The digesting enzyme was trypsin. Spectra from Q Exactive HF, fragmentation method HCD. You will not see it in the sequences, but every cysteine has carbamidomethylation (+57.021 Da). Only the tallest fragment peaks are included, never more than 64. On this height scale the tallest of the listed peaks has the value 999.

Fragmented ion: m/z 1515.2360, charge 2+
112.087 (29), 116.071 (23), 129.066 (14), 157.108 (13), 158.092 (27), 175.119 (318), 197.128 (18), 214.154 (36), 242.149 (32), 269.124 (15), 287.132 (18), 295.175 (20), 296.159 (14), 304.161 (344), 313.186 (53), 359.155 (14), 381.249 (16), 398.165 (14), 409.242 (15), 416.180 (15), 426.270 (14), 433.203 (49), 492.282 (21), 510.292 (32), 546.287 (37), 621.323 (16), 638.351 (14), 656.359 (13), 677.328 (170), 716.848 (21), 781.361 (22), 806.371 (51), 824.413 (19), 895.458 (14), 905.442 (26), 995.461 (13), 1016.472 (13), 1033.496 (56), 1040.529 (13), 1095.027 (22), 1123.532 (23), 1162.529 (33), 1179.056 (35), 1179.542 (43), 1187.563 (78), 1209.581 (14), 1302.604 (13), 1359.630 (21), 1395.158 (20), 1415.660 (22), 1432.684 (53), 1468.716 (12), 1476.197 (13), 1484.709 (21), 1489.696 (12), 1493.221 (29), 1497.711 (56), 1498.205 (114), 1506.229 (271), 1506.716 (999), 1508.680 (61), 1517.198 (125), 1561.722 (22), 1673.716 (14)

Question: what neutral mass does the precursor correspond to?
3028.457 Da, from (m/z − 1.00728) × 2.

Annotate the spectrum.
175.119 y1+ +R, 304.161 y2+ +E, 433.203 y3+ +E, 546.287 y4+ +I, 677.328 y5+ +M, 806.371 y6+ +E, 905.442 y7+ +V, 1033.496 y8+ +Q, 1162.529 y9+ +E, 1432.684 y11+ +NR, 1561.722 y12+ +E, 781.361 y12++, 995.461 y15++ +WLE, 1095.027 y17++ +AQ, 1123.532 y18++ +G, 1187.563 y19++ +Q, 1302.604 y21++ +TE, 242.149 b2+ +QI, 313.186 b3+ +A, 426.270 b4+ +L, 656.359 b6+ +TE, 1040.529 b10+, 157.108 y1-H2O+, 158.092 y1-NH3+, 287.132 y2-NH3+, 416.180 y3-NH3+, 1016.472 y8-NH3+, 1415.660 y11-NH3+, 295.175 b3-H2O+, 296.159 b3-NH3+, 409.242 b4-NH3+, 510.292 b5-NH3+, 638.351 b6-H2O+, 824.413 b8-NH3+, 895.458 b9-NH3+, 1209.581 b11-NH3+, 214.154 a2+, 1506.229 p-H2O++, 1506.716 p-NH3++, 129.066 GA internal, 359.155 TEQ internal, 112.087 immonium R-NH3

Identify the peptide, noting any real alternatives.
QIALTEQGAQWLEENREQVEMIEER
Estimated confidence: 99%
Other candidates: none close

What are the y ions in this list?
y1, y2, y3, y4, y5, y6, y7, y8, y9, y11, y12, y15, y17, y18, y19 and y21.

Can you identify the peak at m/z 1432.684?
Peak m/z 1432.684 -> y11+: the last 11 residues (NREQVEMIEER), charge 1+.

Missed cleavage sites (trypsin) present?
1 skipped, after R16.